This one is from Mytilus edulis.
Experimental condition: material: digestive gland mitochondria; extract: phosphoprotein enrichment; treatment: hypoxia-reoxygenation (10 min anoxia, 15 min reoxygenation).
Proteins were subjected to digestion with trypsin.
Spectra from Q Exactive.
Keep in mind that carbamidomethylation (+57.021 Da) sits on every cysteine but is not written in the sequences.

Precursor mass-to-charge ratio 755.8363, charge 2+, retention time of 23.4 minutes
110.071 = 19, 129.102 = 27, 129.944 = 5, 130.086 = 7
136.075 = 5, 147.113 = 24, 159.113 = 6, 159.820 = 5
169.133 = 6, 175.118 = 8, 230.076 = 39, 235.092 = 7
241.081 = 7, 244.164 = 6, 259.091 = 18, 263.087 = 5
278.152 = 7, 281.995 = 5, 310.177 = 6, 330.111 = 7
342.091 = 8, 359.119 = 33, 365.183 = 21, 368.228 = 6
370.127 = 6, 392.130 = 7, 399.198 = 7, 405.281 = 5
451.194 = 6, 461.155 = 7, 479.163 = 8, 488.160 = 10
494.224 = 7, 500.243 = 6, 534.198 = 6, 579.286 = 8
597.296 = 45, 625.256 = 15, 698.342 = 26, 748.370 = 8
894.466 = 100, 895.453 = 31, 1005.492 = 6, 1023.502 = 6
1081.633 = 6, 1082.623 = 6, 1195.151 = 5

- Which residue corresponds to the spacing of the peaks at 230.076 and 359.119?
  The match is glutamate (E): gap 129.043, residue mass 129.043.

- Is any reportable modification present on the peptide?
  None to report.

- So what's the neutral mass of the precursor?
  With 1.00728 as the proton mass, (m/z − 1.00728) × 2 = 1509.658 Da.

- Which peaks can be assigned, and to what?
  147.113 [y1], 399.198 [y3], 500.243 [y4], 597.296 [y5], 698.342 [y6], 894.466 [y8], 1023.502 [y9], 230.076 [b2], 359.119 [b3], 488.160 [b4], 129.102 [y1-18], 130.086 [y1-17], 579.286 [y5-18], 1005.492 [y9-18], 342.091 [b3-17], 241.081 [int EE-18], 259.091 [int EE], 451.194 [int PTHD], 110.071 [imm. H]

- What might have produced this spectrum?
  NDEEEPVTPTHDK (99%)

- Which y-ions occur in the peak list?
  y1, y3, y4, y5, y6, y8 and y9.

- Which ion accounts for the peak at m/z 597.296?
  Identity of m/z 597.296: y5 - the last 5 residues (PTHDK), charge 1+.

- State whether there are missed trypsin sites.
  None were missed.